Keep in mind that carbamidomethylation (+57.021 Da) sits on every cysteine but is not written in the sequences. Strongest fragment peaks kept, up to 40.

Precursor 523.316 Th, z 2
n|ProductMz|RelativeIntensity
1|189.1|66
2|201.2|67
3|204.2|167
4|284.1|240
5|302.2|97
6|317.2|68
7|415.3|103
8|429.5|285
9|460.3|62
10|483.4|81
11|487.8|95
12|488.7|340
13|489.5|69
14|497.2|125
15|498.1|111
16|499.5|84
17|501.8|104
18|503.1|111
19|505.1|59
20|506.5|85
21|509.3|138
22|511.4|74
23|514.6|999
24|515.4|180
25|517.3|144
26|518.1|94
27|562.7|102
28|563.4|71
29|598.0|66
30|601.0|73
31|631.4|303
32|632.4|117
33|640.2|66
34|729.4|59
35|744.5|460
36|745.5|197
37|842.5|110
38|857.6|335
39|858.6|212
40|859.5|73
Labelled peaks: y2 at 204.2, y3 at 317.2, y5 at 517.3, y6 at 631.4, y7 at 744.5, y8 at 857.6, y8++ at 429.5, b2 at 189.1, b3 at 302.2, b4 at 415.3, b7 at 729.4, b8 at 842.5, b3-H2O at 284.1, b5-H2O at 511.4, prec-H2O++ at 514.6, y6 M+1 at 632.4, y7 M+1 at 745.5, y8 M+1 at 858.6
Candidate: STIINSLIGK
Posterior probability: 0.99
Alternatives: none
Mods: none
Explained intensity: 64%
Cleavages seen: 6 of 9
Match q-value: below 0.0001

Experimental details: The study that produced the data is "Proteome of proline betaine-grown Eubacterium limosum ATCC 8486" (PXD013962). Sample organism: Eubacterium limosum. Experimental condition: strain: ATCC 8486; material: cells; medium: defined medium with 50 mM proline betaine; treatment: growth substrate proline betaine. The digestion used trypsin. Instrument: Orbitrap Fusion. Expect fragment mass errors of up to 0.5 m/z.